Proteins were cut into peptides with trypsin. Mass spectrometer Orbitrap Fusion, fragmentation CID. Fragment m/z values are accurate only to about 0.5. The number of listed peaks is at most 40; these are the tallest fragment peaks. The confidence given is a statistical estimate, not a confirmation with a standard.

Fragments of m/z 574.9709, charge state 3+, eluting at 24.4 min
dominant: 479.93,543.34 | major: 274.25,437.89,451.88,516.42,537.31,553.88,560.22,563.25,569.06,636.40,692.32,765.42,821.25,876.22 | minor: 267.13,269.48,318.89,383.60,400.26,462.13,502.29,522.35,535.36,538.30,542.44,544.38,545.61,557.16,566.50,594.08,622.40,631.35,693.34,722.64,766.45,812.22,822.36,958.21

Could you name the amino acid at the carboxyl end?
Residue: arginine (R).

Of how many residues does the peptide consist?
Residues: 13.

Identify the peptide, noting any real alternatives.
(tmt)-VAHVEHEETLSSR
Confidence: confident, 99%

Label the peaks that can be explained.
b3^2 at 269.48; b4^2 at 318.89; b2 at 400.26; b6^2 at 451.88; y4 at 462.13; y8^2 at 479.93; b7^2 at 516.42; y9-H2O^2 at 535.36; b3 at 537.31; b3 isotope at 538.30; y5 at 563.25; prec-H2O^3 at 569.06; y10^2 at 594.08; b9-H2O^2 at 622.40; b9^2 at 631.35; b4 at 636.40; y6 at 692.32; y6 isotope at 693.34; b5 at 765.42; b5 isotope at 766.45; y7 at 821.25; y7 isotope at 822.36